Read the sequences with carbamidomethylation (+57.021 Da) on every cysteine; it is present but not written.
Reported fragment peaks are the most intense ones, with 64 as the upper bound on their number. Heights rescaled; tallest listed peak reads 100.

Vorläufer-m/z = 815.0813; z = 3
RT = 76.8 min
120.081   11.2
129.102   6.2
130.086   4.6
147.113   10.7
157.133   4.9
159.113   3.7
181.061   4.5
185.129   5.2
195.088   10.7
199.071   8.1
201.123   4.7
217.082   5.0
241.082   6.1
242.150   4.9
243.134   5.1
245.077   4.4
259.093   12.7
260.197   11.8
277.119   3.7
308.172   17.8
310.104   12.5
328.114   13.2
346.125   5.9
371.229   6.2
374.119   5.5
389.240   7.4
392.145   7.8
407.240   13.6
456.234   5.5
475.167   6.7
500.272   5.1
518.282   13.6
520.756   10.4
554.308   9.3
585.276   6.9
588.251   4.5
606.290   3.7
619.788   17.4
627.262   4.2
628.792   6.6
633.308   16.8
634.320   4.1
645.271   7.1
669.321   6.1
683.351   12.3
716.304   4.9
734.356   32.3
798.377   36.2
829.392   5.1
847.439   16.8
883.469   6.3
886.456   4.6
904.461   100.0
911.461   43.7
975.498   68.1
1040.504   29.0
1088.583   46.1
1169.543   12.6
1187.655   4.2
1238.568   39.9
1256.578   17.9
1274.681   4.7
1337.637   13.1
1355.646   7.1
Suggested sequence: GHLVFEDIEESVLAGLTDEELK
ID confidence: very strong
Alternatives: -
Modified residues: none
Theoretical neutral mass: 2442.2166 Da
Precursor error: +2.2 ppm
Neutral mass: 2442.222 Da
Explained peaks: y8 (904.461) | y9 (975.498) | y10 (1088.583) | b8 (911.461) | b11-H2O (1238.568) | b7 (798.377) | y6 (734.356) | b9 (1040.504) | b11 (1256.578) | b3 (308.172) | b11-H2O^2 (619.788) | y7 (847.439) | y5 (633.308) | b4 (407.240) | y4 (518.282) | int EES-H2O (328.114) | b12-H2O (1337.637) | int EE (259.093) | b10 (1169.543) | b6 (683.351) | y2 (260.197) | immonium F (120.081) | b2 (195.088) | y1 (147.113) | b9^2 (520.756) | b5 (554.308) | int ES-H2O (199.071) | int FED (392.145) | y3 (389.240) | b12 (1355.646) | b10^2 (585.276) | int TDEE (475.167) | b11^2 (628.792) | a8 (883.469) | y1-H2O (129.102) | y3-H2O (371.229) | b12-H2O^2 (669.321) | int EE-H2O (241.082) | int EES (346.125) | int DEE (374.119) | b8^2 (456.234) | int LA (185.129) | y4-H2O (500.272) | int IE (243.134) | int ES (217.082) | int LA-CO (157.133) | int LAG (242.150) | y12 (1274.681) | y1-NH3 (130.086) | y8-H2O (886.456) | int ED (245.077) | y11 (1187.655) | int FE (277.119)

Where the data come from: Digestion was done with trypsin. The fragmentation method was HCD, and the measurements were made on Orbitrap Exploris 480.